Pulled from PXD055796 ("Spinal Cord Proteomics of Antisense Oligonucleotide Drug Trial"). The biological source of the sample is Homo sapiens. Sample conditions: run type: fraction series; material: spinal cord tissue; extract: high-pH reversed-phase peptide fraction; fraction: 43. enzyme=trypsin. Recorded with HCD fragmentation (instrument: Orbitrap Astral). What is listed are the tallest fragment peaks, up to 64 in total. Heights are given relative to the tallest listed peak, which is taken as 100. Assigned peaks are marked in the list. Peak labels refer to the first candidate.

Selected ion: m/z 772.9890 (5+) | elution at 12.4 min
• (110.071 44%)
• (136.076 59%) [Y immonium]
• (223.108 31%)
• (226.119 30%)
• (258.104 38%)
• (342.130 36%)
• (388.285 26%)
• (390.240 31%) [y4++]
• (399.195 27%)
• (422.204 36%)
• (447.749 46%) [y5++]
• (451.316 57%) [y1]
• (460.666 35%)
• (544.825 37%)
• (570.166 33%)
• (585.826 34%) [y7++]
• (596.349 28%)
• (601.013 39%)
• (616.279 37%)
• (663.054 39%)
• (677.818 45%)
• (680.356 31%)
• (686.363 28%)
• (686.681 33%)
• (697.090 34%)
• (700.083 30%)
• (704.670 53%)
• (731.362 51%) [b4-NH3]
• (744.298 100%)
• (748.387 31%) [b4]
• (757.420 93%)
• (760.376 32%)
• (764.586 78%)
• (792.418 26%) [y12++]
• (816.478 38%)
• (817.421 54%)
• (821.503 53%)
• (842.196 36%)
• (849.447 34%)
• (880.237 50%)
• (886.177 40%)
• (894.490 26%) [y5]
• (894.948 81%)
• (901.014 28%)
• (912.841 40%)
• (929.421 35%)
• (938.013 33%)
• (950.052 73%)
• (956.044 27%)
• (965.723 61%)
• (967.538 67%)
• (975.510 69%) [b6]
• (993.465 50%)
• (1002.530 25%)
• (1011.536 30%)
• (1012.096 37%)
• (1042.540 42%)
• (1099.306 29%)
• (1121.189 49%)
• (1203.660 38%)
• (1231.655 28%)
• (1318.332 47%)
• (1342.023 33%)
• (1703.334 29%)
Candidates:
#1 (tmtpro)-NDVDVQIDQESYLPEDIAGGVEIYN(deam)GDRK(tmtpro) | fair
Measured neutral mass: 3859.909 Da